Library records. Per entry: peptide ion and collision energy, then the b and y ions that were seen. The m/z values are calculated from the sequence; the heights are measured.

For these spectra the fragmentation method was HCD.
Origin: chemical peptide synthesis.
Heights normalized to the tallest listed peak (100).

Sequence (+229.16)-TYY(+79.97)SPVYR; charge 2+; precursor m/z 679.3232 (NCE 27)
175.119 = 66 "y1"
331.218 = 18 "b1"
338.182 = 100 "y2"
437.251 = 2 "y3"
494.281 = 5 "b2"
534.303 = 10 "y4"
621.336 = 9 "y5"
737.311 = 6 "b3"
824.343 = 14 "b4"
864.365 = 3 "y6"
1020.464 = 65 "b6"
1027.428 = 14 "y7"
1183.527 = 24 "b7"

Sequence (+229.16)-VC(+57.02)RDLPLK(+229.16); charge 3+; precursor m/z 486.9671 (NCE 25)
293.710 = 43 "y3^2"
323.189 = 17 "b3^2"
329.239 = 5 "b1"
376.276 = 23 "y1"
380.702 = 100 "b4^2"
437.244 = 33 "b5^2"
542.313 = 17 "b7^2"
565.831 = 8 "y7^2"
586.413 = 67 "y3"
699.497 = 38 "y4"
814.524 = 7 "y5"

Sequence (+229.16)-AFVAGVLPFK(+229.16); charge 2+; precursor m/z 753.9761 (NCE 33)
301.207 = 25 "b1"
376.276 = 19 "y1"
448.276 = 35 "b2"
523.344 = 4 "y2"
547.344 = 34 "b3"
618.381 = 24 "b4"
620.397 = 100 "y3"
675.403 = 28 "b5"
733.481 = 33 "y4"
774.471 = 43 "b6"
832.549 = 5 "y5"
887.555 = 43 "b7"
889.571 = 22 "y6"
960.608 = 25 "y7"
1059.676 = 11 "y8"
1131.676 = 3 "b9"
1206.745 = 9 "y9"

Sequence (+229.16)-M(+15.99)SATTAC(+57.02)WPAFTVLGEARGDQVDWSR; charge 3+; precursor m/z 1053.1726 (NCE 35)
175.119 = 26 "y1"
262.151 = 5 "y2"
377.206 = 6 "b1"
448.230 = 100 "y3"
464.238 = 3 "b2"
535.275 = 5 "b3"
559.771 = 2 "y9^2"
563.257 = 5 "y4"
595.289 = 18 "y10^2"
636.322 = 4 "b4"
662.326 = 2 "y5"
688.321 = 4 "y12^2"
737.370 = 4 "b5"
744.863 = 3 "y13^2"
790.384 = 46 "y6"
794.397 = 4 "y14^2"
808.407 = 9 "b6"
844.921 = 2 "y15^2"
905.411 = 7 "y7"
918.455 = 3 "y16^2"
962.433 = 9 "y8"
968.438 = 14 "b7"
1002.500 = 26 "y18^2"
1095.540 = 12 "y19^2"
1154.517 = 11 "b8"
1175.555 = 9 "y20^2"
1184.567 = 6 "b20^2"
1189.571 = 6 "y10"
1211.074 = 16 "y21^2"
1261.598 = 16 "y22^2"
1312.122 = 11 "y23^2"
1347.640 = 19 "y24^2"
1355.644 = 4 "b23^2"
1375.635 = 2 "y12"
1391.156 = 19 "y25^2"
1469.675 = 18 "b11"

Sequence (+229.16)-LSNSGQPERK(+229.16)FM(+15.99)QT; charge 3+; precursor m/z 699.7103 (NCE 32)
343.254 = 100 "b1"
528.297 = 67 "y6^2"
544.329 = 33 "b3"
641.345 = 33 "y8^2"
688.383 = 67 "b5"
816.441 = 100 "b6"
877.938 = 33 "y13^2"

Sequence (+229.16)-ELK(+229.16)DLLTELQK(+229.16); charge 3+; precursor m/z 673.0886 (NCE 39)
359.213 = 12 "b1"
376.276 = 25 "y1"
415.281 = 5 "b3^2"
472.297 = 12 "b2"
472.794 = 100 "b4^2"
504.334 = 23 "y2"
529.337 = 31 "b5^2"
585.879 = 27 "b6^2"
617.418 = 20 "y3"
636.402 = 12 "b7^2"
700.924 = 26 "b8^2"
746.461 = 10 "y4"
757.466 = 9 "b9^2"
773.484 = 3 "y9^2"
821.495 = 4 "b10^2"
829.555 = 1 "b3"
830.026 = 5 "y10^2"
847.509 = 16 "y5"
944.582 = 4 "b4"
960.593 = 5 "y6"
1057.666 = 2 "b5"
1073.677 = 7 "y7"
1170.750 = 2 "b6"

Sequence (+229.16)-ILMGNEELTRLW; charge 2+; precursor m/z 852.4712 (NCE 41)
205.097 = 14 "y1"
318.181 = 9 "y2"
343.254 = 100 "b1"
456.338 = 70 "b2"
474.282 = 7 "y3"
575.330 = 11 "y4"
587.379 = 38 "b3"
644.400 = 27 "b4"
688.414 = 32 "y5"
693.884 = 15 "b10^2"
758.443 = 47 "b5"
817.457 = 28 "y6"
887.486 = 53 "b6"
946.499 = 9 "y7"
1016.528 = 75 "b7"
1060.542 = 8 "y8"
1117.564 = 39 "y9"
1129.612 = 24 "b8"
1230.660 = 12 "b9"
1248.604 = 43 "y10"
1361.688 = 68 "y11"

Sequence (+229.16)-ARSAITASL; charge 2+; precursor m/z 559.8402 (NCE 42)
132.102 = 66 "y1"
219.134 = 100 "y2"
290.171 = 4 "y3"
301.207 = 9 "b1"
308.192 = 47 "b4^2"
364.734 = 31 "b5^2"
391.219 = 1 "y4"
415.258 = 90 "b6^2"
450.777 = 46 "b7^2"
457.308 = 9 "b2"
494.293 = 28 "b8^2"
544.340 = 6 "b3"
615.378 = 17 "b4"
728.462 = 13 "b5"
818.473 = 1 "y8"
829.509 = 18 "b6"
900.546 = 8 "b7"
987.578 = 3 "b8"